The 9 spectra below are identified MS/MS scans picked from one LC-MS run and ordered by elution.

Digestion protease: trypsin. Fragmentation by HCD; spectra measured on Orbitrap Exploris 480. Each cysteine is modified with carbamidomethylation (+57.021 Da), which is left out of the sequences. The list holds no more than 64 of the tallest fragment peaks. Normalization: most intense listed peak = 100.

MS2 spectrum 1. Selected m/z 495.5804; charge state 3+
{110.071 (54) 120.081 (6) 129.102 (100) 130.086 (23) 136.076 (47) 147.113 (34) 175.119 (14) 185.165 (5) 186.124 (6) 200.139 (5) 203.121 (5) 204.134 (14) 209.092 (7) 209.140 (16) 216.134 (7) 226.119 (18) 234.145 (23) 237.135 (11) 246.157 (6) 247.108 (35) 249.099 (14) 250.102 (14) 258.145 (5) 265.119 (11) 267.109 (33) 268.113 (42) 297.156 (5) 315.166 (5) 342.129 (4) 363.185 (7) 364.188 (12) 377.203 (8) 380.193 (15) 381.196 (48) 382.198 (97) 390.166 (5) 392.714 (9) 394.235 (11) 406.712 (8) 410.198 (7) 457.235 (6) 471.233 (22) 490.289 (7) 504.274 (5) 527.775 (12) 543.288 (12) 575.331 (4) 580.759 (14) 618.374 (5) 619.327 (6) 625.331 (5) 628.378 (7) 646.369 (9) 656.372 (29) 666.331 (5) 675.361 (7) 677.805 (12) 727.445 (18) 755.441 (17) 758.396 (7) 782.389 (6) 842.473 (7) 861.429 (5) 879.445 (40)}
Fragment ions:
147.113: y1
377.203: y3
490.289: y4
619.327: y5
782.389: y6
879.445: y7
504.274: y8²⁺
129.102: y1-H2O
130.086: y1-NH3
258.145: y2-H2O
237.135: y4-NH3²⁺
861.429: y7-H2O
265.119: a2
136.076: Y immonium
Leading candidate: EYANKPYELTEK
P(correct): 99%
Modified residues: none; Precursor error: -0.1 ppm; Explained intensity: 29%; Backbone bonds with an ion: 7 of 11

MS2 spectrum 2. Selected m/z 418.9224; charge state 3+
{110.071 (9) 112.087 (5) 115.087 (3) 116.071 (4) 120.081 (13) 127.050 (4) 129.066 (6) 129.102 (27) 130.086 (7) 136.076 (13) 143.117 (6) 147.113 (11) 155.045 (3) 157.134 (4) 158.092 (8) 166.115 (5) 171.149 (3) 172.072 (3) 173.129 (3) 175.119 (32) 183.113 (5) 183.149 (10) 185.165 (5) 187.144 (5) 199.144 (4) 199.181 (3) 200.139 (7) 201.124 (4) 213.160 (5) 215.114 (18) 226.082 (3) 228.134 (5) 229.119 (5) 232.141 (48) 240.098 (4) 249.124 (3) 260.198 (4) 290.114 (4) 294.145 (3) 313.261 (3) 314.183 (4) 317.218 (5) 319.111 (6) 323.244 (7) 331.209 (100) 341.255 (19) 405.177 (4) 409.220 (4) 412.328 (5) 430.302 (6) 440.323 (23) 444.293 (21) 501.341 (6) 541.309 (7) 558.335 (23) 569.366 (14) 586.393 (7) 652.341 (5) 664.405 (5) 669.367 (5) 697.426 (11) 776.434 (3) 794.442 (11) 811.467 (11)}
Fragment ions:
175.119: y1
232.141: y2
331.209: y3
444.293: y4
558.335: y5
341.255: b3
440.323: b4
569.366: b5
697.426: b6
811.467: b7
158.092: y1-NH3
215.114: y2-NH3
314.183: y3-NH3
541.309: y5-NH3
669.367: y6-NH3
323.244: b3-H2O
794.442: b7-NH3
313.261: a3
412.328: a4
171.149: VV-CO internal
185.165: LV-CO internal
199.144: VV internal
200.139: NI-CO internal
201.124: VE-CO internal
213.160: LV internal
228.134: NI internal
229.119: VE internal
112.087: R-NH3 immonium
Leading candidate: KLVVEQNIVGR
P(correct): 99%
Modified residues: none; Precursor error: -0.2 ppm; Explained intensity: 65%; Backbone bonds with an ion: 8 of 10

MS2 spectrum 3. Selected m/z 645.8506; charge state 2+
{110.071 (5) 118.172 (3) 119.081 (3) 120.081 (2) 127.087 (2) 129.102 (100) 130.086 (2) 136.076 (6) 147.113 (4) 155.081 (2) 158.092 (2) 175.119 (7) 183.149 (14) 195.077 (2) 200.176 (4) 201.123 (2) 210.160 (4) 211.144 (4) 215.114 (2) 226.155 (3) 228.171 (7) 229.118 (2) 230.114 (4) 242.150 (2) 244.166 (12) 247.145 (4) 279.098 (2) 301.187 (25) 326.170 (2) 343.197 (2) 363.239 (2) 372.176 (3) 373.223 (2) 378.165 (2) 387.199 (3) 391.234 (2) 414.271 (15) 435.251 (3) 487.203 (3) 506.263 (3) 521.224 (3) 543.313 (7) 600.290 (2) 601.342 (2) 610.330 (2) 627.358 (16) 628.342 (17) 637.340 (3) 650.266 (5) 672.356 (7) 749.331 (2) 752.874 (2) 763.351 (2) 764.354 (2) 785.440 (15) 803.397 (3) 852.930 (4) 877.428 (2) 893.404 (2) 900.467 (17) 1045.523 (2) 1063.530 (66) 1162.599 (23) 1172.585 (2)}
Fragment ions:
147.113: y1
244.166: y2
301.187: y3
414.271: y4
543.313: y5
672.356: y6
785.440: y7
900.467: y8
1063.530: y9
1162.599: y10
228.171: b2
391.234: b3
506.263: b4
877.428: b7
129.102: y1-H2O
130.086: y1-NH3
226.155: y2-H2O
1045.523: y9-H2O
210.160: b2-H2O
211.144: b2-NH3
373.223: b3-H2O
200.176: a2
363.239: a3
637.340: precursor-NH3²⁺
127.087: GP-CO internal
155.081: GP internal
201.123: DL-CO internal
229.118: DL internal
279.098: YD internal
372.176: LEE internal
378.165: VYD internal
487.203: DLEE internal
521.224: YDLE internal
136.076: Y immonium
Leading candidate: KVYDLEEIGPK
P(correct): 99%
Modified residues: none; Precursor error: -0.1 ppm; Explained intensity: 75%; Backbone bonds with an ion: 10 of 10

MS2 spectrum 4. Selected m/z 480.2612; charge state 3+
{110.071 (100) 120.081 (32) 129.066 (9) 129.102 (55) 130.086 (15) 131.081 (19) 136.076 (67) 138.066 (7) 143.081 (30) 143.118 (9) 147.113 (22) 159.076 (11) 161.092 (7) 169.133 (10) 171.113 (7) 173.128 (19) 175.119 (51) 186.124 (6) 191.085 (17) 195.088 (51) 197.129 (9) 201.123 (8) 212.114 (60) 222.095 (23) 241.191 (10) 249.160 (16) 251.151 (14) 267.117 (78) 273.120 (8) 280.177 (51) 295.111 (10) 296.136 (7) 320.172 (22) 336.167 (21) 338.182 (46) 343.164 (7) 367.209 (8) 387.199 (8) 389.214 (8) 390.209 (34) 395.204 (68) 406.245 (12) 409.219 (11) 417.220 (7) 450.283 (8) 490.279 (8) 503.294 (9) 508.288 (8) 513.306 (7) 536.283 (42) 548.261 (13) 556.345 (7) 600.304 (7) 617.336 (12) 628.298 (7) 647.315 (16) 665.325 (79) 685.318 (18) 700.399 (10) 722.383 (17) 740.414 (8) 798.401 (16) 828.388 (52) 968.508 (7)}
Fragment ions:
175.119: y1
387.199: y3
700.399: y6
273.120: y2-NH3
249.160: a2
110.071: H immonium
136.076: Y immonium
Leading candidate: LYPVEHTVIPDR
P(correct): 90%
Modified residues: none; Precursor error: +0.1 ppm; Explained intensity: 18%; Backbone bonds with an ion: 3 of 11
Likely also present: MYEFVDR, 2+, precursor 480.22. Ions: b2 295.111, y3 389.214, y4 536.283, y5 665.325, y6 828.388

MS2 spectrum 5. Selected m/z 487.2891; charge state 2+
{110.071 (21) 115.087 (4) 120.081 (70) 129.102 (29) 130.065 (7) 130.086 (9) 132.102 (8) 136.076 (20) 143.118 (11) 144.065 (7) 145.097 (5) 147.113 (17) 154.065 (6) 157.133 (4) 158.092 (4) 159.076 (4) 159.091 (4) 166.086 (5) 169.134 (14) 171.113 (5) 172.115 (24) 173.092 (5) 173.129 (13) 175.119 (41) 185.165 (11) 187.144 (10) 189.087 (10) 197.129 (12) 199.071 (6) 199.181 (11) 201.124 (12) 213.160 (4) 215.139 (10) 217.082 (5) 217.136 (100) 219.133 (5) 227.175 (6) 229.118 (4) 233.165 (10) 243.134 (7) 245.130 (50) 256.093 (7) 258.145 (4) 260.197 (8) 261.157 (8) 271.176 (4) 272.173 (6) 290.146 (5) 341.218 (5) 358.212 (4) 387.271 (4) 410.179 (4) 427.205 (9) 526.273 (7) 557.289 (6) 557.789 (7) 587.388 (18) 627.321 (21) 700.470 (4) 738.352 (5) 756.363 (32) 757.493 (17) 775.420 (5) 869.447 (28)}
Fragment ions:
175.119: y1
387.271: y3
587.388: y5
700.470: y6
757.493: y7
217.082: b2
158.092: y1-NH3
271.176: y2-NH3
199.071: b2-H2O
256.093: b3-H2O
189.087: a2
Leading candidate: DTGLSLVLR
P(correct): 90%
Modified residues: none; Precursor error: +3.3 ppm; Explained intensity: 14%; Backbone bonds with an ion: 5 of 8

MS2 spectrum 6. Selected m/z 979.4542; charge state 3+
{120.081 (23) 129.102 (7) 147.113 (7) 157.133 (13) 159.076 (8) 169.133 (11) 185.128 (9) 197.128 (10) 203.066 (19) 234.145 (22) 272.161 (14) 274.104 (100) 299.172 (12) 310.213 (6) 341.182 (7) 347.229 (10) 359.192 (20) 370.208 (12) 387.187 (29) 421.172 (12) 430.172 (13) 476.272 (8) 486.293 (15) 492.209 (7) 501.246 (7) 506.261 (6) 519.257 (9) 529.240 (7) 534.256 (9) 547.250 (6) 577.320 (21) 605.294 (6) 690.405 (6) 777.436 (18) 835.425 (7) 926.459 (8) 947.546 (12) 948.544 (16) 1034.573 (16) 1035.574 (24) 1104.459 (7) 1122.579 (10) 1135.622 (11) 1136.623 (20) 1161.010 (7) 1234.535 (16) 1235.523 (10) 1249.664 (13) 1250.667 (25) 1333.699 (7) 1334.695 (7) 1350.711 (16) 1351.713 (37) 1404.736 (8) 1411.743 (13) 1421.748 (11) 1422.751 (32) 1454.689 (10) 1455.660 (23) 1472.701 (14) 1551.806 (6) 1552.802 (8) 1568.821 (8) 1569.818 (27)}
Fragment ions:
1455.660: y13
1104.459: y20²⁺
1161.010: y21²⁺
1234.535: y22²⁺
185.128: b2
299.172: b3
370.208: b4
157.133: a2
120.081: F immonium
Leading candidate: ALNAVFLDENGAEHPCVMGCYGIGVSR
P(correct): 90%
Modified residues: only the fixed ones; Precursor error: -0.3 ppm; Explained intensity: 13%; Backbone bonds with an ion: 7 of 26
Likely also present: SDAIFATNTSGLSITEISK, 2+, precursor 978.00. Ions: y1 147.113, b2 203.066, y2 234.145, b3 274.104, y3 347.229, b4 387.187, y4 476.272, b5 534.256, y5 577.320, b6 605.294, y6 690.405, y7 777.436, y9 947.546, y10 1034.573, y11 1135.622, y12 1249.664, y13 1350.711, y14 1421.748, y15 1568.821

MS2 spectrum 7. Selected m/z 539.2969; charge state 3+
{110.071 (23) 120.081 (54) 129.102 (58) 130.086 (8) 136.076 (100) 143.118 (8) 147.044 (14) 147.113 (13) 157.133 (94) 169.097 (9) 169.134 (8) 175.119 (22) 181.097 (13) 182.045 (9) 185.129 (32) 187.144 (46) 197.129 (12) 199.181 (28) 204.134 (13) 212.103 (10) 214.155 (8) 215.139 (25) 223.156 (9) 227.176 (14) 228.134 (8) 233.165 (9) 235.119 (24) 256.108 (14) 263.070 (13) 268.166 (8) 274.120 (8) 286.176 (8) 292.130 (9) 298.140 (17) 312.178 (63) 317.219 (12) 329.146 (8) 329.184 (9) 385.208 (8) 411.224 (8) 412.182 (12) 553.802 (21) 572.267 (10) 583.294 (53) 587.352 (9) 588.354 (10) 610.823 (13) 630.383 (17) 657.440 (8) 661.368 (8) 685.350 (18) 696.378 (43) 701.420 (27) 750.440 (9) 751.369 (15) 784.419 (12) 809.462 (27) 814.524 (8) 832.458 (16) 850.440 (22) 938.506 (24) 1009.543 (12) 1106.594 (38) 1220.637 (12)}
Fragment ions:
147.113: y1
204.134: y2
317.219: y3
630.383: y6
701.420: y7
832.458: y8
572.267: b5
685.350: b6
784.419: b7
129.102: y1-H2O
130.086: y1-NH3
Leading candidate: DKQEALVMAAEIIGK
P(correct): 90%
Modified residues: none; Precursor error: +2.3 ppm; Explained intensity: 16%; Backbone bonds with an ion: 8 of 14

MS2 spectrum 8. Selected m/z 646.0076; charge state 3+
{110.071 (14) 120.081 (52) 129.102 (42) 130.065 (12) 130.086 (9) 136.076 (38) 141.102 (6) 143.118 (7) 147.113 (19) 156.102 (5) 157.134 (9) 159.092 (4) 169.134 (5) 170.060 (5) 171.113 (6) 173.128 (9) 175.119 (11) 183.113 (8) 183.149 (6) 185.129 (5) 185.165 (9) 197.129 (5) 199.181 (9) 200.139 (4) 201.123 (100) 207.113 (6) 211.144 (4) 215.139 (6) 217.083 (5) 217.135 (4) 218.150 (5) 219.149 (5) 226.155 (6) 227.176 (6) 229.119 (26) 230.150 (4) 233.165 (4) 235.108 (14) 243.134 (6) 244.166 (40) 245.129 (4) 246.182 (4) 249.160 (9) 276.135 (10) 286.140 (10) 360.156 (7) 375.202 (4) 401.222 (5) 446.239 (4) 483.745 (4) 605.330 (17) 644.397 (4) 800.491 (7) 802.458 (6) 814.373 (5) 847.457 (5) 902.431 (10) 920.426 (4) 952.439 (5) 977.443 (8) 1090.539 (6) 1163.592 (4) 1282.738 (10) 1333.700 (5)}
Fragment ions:
147.113: y1
244.166: y2
1163.592: y10
1333.700: y12
229.119: b2
286.140: b3
129.102: y1-H2O
130.086: y1-NH3
226.155: y2-H2O
201.123: a2
143.118: IG-CO internal
171.113: IG internal
183.149: IP-CO internal
199.181: LI-CO internal
211.144: IP internal
227.176: LI internal
276.135: GAF internal
375.202: GAFV internal
120.081: F immonium
136.076: Y immonium
Leading candidate: DIGAFVAVDDKYDGLIPK
P(correct): 90%
Modified residues: none; Precursor error: +1.0 ppm; Explained intensity: 58%; Backbone bonds with an ion: 6 of 17

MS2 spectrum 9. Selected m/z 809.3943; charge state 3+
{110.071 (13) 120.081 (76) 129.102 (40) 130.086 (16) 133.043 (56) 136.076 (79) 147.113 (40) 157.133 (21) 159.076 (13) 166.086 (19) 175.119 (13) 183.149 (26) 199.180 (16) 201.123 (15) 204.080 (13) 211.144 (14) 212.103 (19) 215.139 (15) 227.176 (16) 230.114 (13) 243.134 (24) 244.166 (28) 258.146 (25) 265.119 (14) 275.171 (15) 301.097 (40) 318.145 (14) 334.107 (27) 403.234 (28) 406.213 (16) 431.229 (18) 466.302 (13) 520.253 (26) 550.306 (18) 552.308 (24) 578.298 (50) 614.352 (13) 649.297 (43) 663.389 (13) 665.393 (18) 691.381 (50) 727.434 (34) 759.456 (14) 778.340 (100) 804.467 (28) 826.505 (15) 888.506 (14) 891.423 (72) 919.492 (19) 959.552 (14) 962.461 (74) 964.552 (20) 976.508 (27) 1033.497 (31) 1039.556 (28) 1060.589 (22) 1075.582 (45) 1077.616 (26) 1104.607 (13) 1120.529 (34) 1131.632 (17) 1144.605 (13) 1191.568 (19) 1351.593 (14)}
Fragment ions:
147.113: y1
275.171: y2
406.213: y3
520.253: y4
649.297: y5
778.340: y6
891.423: y7
962.461: y8
1033.497: y9
1120.529: y10
1191.568: y11
1351.593: y12
318.145: b3
431.229: b4
578.298: b5
691.381: b6
804.467: b7
919.492: b8
976.508: b9
1075.582: b10
129.102: y1-H2O
130.086: y1-NH3
258.146: y2-NH3
403.234: a4
550.306: a5
663.389: a6
159.076: AS internal
183.149: PL-CO internal
199.180: IL-CO internal
211.144: PL internal
212.103: ASA-H2O internal
215.139: IE-CO internal
227.176: IL internal
230.114: ASA internal
243.134: IE internal
120.081: F immonium
133.043: C(cam) immonium
136.076: Y immonium
Leading candidate: YGPLFILDGVCASAAIEENMQK
P(correct): 99%
Modified residues: only the fixed ones; Precursor error: -1.9 ppm; Explained intensity: 71%; Backbone bonds with an ion: 19 of 21